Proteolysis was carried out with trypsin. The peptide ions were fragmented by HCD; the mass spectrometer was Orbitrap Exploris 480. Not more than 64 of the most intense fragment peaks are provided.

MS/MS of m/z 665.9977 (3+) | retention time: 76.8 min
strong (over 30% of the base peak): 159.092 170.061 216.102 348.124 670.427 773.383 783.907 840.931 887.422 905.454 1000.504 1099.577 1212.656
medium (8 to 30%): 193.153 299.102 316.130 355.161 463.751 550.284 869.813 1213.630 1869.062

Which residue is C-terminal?
Arginine, written R.

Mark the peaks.
W immonium	159.092
b2	316.130
internal-PEQ	355.161
y9++	550.284
y6	773.383
y13++	783.907
y14++	840.931
y7	887.422
y15++	905.454
y8	1000.504
y9	1099.577
y10	1212.656

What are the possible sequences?
WENPEQLVINPDKEER (secure, 99%)

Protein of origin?
Uncharacterized protein (RvY_03751, A0A1D1UYJ3, Ramazzottius varieornatus), residues 280 to 295.

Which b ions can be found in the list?
b2.

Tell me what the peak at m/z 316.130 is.
The peak at m/z 316.130 is assigned to b2, which represents the first 2 residues (WE), charge 1+.

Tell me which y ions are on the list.
y6, y7, y8, y9, y10, y13, y14 and y15.